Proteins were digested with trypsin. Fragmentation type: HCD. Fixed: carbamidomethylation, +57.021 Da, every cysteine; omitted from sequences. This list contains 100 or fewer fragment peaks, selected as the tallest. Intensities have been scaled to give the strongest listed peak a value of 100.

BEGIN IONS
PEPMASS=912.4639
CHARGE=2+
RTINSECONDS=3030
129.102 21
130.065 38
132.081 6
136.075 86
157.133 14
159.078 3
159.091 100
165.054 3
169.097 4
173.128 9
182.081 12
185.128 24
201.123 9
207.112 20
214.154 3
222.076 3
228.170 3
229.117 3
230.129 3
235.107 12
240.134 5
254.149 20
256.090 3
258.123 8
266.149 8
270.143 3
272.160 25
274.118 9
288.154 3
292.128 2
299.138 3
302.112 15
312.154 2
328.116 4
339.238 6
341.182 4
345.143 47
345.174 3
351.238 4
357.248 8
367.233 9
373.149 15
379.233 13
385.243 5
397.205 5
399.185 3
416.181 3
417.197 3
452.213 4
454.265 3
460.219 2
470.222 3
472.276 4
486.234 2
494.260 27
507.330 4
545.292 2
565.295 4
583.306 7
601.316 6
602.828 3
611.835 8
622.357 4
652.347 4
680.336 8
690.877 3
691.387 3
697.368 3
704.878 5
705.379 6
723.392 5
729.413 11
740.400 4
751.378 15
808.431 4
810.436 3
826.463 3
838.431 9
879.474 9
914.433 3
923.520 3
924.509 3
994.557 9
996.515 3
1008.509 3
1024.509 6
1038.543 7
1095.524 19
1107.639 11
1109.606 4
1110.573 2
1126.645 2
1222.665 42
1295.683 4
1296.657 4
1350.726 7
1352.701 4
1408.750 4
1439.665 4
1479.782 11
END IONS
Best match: LASLSEKPPAIDWAYY
Confidence: secure, 99%
Modified residues: none; Precursor mass error: -0.5 ppm; Share of listed intensity explained: 74%; Precursor neutral mass: 1822.913 Da
Peak annotations:
159.091 immonium W
136.075 immonium Y
345.143 y(2)
1222.665 b(12)
494.260 int PPAID
272.160 b(3)
185.128 b(2)
207.112 int AY-CO
254.149 b(3)-H2O
1095.524 y(9)
302.112 int DW
373.149 int DWA
157.133 a(2)
379.233 int PPAI
182.081 y(1)
235.107 int AY
729.413 b(7)
1479.782 b(14)
1107.639 b(11)
173.128 int SL-CO
367.233 b(4)-H2O
274.118 int DW-CO
201.123 int SL
994.557 b(10)
266.149 int PPA
357.248 a(4)
258.123 int WA
680.336 int PPAIDW
611.835 b(12)++
583.306 b(6)-H2O
705.379 b(13)++ M+1
601.316 b(6)
385.243 b(4)
397.205 int PAID
704.878 b(13)++
1439.665 y(12)
472.276 b(5)
1408.750 b(13)
740.400 b(14)++
169.097 int PA
230.129 int WA-CO
454.265 b(5)-H2O
345.174 int SEK
826.463 b(8)
270.143 int SLS-H2O
923.520 b(9)
602.828 b(12)-H2O++
288.154 int SLS
229.117 int ID
417.197 int SLSE
416.181 y(3)
486.234 int AIDW